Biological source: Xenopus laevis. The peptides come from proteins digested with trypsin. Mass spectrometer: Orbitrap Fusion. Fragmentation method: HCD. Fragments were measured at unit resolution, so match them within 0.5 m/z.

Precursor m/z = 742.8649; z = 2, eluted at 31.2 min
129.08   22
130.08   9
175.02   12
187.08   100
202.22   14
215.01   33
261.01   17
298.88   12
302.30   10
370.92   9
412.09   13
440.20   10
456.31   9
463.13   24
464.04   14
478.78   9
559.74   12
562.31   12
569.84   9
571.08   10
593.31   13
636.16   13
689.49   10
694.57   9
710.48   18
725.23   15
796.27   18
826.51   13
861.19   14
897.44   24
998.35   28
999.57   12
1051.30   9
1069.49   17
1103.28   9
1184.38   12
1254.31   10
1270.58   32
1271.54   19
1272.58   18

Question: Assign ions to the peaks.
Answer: 261.01 is y2 +NK, 463.13 is y4 +SD, 562.31 is y5 +V, 796.27 is y7 +SF, 897.44 is y8 +T, 998.35 is y9 +T, 1069.49 is y10 +A, 1270.58 is y12 +SN, 215.01 is b2 +TL, 302.30 is b3 +S, 689.49 is b7, 129.08 is y1-H2O, 571.08 is b6-NH3, 187.08 is a2, 1271.54 is y12 M+1

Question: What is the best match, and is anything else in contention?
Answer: TLSNATTSFVSDNK
Confidence: very strong
Lower-ranked matches: -

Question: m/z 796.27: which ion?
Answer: At m/z 796.27 the ion is y7, which denotes the last 7 residues (SFVSDNK), charge 1+.